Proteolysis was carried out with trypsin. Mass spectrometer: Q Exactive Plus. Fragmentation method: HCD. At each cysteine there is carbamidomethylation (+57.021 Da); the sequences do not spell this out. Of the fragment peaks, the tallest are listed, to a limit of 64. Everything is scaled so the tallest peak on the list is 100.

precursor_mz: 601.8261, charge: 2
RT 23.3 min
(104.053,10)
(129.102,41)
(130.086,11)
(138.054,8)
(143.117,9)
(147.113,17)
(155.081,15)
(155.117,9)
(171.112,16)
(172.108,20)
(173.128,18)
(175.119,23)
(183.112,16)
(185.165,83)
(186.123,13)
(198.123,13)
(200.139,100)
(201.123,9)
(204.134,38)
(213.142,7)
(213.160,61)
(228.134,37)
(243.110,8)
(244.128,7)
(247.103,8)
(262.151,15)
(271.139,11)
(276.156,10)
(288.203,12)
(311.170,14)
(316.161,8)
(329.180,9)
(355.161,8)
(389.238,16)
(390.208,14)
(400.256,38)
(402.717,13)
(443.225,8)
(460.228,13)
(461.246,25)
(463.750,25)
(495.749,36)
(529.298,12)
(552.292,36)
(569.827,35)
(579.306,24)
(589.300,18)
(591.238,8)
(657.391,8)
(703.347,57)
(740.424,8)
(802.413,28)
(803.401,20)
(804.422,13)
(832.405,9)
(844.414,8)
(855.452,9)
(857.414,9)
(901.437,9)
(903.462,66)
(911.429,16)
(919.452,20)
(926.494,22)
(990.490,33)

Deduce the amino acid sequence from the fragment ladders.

The 2+ precursor at m/z 601.8261 corresponds to a neutral mass of 1201.638 Da.

y series, C-terminal end first, starting from the mass of water plus a proton (19.018):
y1 147.113: +128.095 = K
y2 204.134: +57.021 = G
y4 400.256: +196.122 = a gap, perhaps P + V
y5 529.298: +129.042 = E
y6 657.391: +128.093 = K
y7 804.422: +147.031 = M(+15.99)
y8 919.452: +115.030 = D
y9 990.490: +71.038 = A
From the last y ion up to MH+: 212.15 = a gap, perhaps L/I + V

b-ion series, N-terminus onward, starting at 1.007 (a proton):
b2 213.160: +212.153 = a gap, perhaps L/I + V
b(n) 803.401: +590.241 = a gap that this step does not resolve

What the steps support is [212.153]ADM(ox)KE[196.122]GK; they leave the rest open.

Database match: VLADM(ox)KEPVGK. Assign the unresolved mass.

212.153 Da is VL, whose residues add up to 212.152.
196.122 Da is PV, whose residues add up to 196.121.
Total: 1201.638 Da calculated, 1201.638 Da from the precursor.

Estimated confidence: near certain, 99%
Peak labels:
147.113  y1
204.134  y2
400.256  y4
529.298  y5
657.391  y6
804.422  y7
402.717  y7++
919.452  y8
460.228  y8++
990.490  y9
495.749  y9++
552.292  y10++
213.160  b2
803.401  b7
129.102  y1-H2O
130.086  y1-NH3
186.123  y2-H2O
740.424  y7-CH4SO
855.452  y8-CH4SO
901.437  y8-H2O
926.494  y9-CH4SO
463.750  y9-CH4SO++
185.165  a2
569.827  precursor-CH4SO++
104.053  imm M